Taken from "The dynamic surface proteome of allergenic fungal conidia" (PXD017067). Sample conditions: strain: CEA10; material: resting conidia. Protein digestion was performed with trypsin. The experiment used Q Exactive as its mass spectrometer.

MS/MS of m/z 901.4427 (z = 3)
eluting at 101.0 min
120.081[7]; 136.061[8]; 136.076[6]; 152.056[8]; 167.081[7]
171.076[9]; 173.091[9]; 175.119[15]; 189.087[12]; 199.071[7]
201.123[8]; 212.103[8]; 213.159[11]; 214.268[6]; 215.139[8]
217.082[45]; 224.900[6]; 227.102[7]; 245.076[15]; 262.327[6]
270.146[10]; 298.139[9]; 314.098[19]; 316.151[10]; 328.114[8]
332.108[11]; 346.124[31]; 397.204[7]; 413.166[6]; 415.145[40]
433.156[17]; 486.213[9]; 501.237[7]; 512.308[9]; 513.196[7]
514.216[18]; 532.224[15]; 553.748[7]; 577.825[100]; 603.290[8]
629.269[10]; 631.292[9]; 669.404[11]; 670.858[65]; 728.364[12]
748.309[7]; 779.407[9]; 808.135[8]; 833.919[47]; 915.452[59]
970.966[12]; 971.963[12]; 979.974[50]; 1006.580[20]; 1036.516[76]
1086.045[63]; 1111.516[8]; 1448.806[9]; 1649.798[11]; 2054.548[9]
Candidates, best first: {"TDESVVIEYPNDADMPRTPIVQGR": "near certain, 99%"}
Modified residues: none
Calculated mass: 2701.3017 Da
Intensity explained: 80%
Bonds covered: 14 of 23
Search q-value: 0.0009
Protein: D-arabinitol dehydrogenase ArbD, putative (AFUA_5G08900, Q4WUL7)
Protein positions: 65-88
Order not fixed by the main ion series: T1-D2, P10-N11, A13-D14, P16-T18, P19-G23
Identified fragments: 136.076 is Y immonium | 175.119 is y1+ | 189.087 is a2+ | 199.071 is b2-H2O+ | 212.103 is internal-PN | 213.159 is internal-VI | 217.082 is b2+ | 245.076 is internal-DE | 298.139 is internal-ESV-H2O | 314.098 is internal-DES-H2O | 316.151 is internal-ESV | 328.114 is b3-H2O+ | 332.108 is internal-DES | 346.124 is b3+ | 415.145 is b4-H2O+ | 433.156 is b4+ | 512.308 is y9++ | 513.196 is internal-PNDAD | 514.216 is b5-H2O+ | 532.224 is b5+ | 577.825 is y10++ | 631.292 is b6+ | 669.404 is y6+ | 670.858 is y12++ | 728.364 is y13++ | 833.919 is y15++ | 915.452 is y16++ | 970.966 is y17-H2O++ | 979.974 is y17++ | 1006.580 is y9-NH3+ | 1036.516 is y18++ | 1086.045 is y19++ | 1649.798 is y15-NH3+